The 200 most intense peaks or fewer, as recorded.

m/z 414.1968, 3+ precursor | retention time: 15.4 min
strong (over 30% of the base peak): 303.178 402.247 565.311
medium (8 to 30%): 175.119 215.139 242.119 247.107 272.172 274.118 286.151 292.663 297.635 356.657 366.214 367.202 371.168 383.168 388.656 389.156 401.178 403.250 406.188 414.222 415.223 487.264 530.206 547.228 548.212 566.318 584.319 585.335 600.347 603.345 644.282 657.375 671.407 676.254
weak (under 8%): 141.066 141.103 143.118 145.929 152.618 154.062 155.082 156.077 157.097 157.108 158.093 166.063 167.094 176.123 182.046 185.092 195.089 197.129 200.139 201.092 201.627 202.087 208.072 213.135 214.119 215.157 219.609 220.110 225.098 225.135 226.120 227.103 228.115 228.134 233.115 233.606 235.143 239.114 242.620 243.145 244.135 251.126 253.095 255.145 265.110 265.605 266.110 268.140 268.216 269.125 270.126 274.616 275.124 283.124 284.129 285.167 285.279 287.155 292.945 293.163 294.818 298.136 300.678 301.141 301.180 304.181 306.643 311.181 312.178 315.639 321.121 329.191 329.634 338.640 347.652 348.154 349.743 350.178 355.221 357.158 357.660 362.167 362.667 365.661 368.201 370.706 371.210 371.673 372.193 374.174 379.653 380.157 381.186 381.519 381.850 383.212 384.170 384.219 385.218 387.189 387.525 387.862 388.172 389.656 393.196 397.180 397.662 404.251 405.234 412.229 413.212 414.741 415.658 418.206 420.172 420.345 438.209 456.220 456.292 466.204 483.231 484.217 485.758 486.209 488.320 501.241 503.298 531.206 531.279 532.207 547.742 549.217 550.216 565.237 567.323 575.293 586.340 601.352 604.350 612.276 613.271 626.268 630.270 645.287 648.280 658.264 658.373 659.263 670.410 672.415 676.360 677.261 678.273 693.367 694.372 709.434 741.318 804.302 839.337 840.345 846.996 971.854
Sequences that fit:
1) ERDM[+15.9949]QYVQR - very strong
PTMs: oxidation on M4 | Molecular formula: C50H81N17O18S | Calculated mass: 1239.5666 Da | Error: +1.6 ppm | Bonds covered: 7 of 8 | Protein: Cytoplasmic 60S subunit biogenesis factor ZNF622 (ZNF622, Q969S3) | Species: Homo sapiens | Neutral mass: 1239.569 Da
What each peak is:
  175.12 y1
  303.18 y2
  402.25 y3
  201.63 y3²⁺
  565.31 y4
  693.37 y5
  286.15 b2
  401.18 b3
  201.09 b3²⁺
  548.21 b4
  338.64 b5²⁺
  839.34 b6
  420.17 b6²⁺
  157.11 y1-H2O
  158.09 y1-NH3
  285.17 y2-H2O
  385.22 y3-NH3
  268.14 b2-H2O
  269.13 b2-NH3
  383.17 b3-H2O
  484.22 b4-CH4SO
  530.21 b4-H2O
  265.61 b4-H2O²⁺
  612.28 b5-CH4SO
  658.26 b5-H2O
  329.63 b5-H2O²⁺
  200.14 int(VQ-CO)
  228.13 int(VQ)
  547.23 int(RDM[+15.9949]Q)
  176.12 y1 13C
  266.11 b4-H2O²⁺ 13C
  270.13 b2-NH3 13C
  287.16 b2 13C
  304.18 y2 13C
  384.17 b3-H2O 13C
  403.25 y3 13C
  404.25 y3 13C2
  531.21 b4-H2O 13C
  532.21 b4-H2O 13C2
  549.22 b4 13C
  550.22 b4 13C2
  566.32 y4 13C
  567.32 y4 13C2
  659.26 b5-H2O 13C
  694.37 y5 13C
  840.35 b6 13C

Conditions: The sample derives from Homo sapiens. Protein amino groups acetylated, ubiquitin removed by USP2 catalytic core, freed lysine amines chemically tagged; ubiquitinated peptides isolated by COFRADIC fractionation; LC-MS/MS on Q Exactive. Experimental condition: run type: fraction series; strain: Jurkat; material: cell lysate; extract: ubiquitinated peptides (COFRADIC enrichment); method: Q Exactive. Digested with trypsin. Method used for fragmentation: HCD.